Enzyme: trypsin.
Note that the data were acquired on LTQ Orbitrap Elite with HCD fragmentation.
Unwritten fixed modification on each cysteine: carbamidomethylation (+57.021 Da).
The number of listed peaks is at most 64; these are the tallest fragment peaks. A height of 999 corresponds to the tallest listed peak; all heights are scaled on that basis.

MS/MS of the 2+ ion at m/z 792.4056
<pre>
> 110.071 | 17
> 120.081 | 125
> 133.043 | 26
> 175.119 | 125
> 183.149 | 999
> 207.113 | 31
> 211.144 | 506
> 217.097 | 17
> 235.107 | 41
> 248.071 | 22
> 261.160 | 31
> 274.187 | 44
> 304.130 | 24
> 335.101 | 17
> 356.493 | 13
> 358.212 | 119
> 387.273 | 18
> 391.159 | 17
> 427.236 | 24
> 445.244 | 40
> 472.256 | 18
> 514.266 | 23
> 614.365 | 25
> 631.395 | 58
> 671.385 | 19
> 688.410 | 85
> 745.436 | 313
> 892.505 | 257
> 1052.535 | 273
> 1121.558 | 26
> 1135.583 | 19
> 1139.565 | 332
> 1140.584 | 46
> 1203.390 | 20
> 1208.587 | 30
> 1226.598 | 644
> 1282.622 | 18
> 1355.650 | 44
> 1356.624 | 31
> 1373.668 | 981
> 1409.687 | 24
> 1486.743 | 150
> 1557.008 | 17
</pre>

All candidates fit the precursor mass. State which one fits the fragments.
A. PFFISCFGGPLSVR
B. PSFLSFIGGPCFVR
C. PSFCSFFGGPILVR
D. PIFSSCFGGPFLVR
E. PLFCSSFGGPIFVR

PIFSSCFGGPFLVR, choice D. Matches among the b and y ions: 4 for A, 7 for B, 5 for C, 16 for D and 12 for E.

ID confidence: high
Ions assigned: a2 = 183.15 | y12 = 1373.67 | y11 = 1226.60 | b2 = 211.14 | y10 = 1139.57 | y7 = 745.44 | y9 = 1052.54 | y8 = 892.51 | y13 = 1486.74 | imm F = 120.08 | y1 = 175.12 | b3 = 358.21 | y6 = 688.41 | y5 = 631.40 | y2 = 274.19 | y12-H2O = 1355.65 | internal FS = 235.11 | b4 = 445.24 | internal FS-CO = 207.11 | internal IF = 261.16 | y11-H2O = 1208.59 | imm C(cam) = 133.04 | y10-H2O = 1121.56 | y5-NH3 = 614.37 | b13 = 1409.69 | b4-H2O = 427.24 | b5-H2O = 514.27 | internal SC = 248.07 | y6-NH3 = 671.39 | y3 = 387.27 | internal FS-H2O = 217.10 | internal SSC = 335.10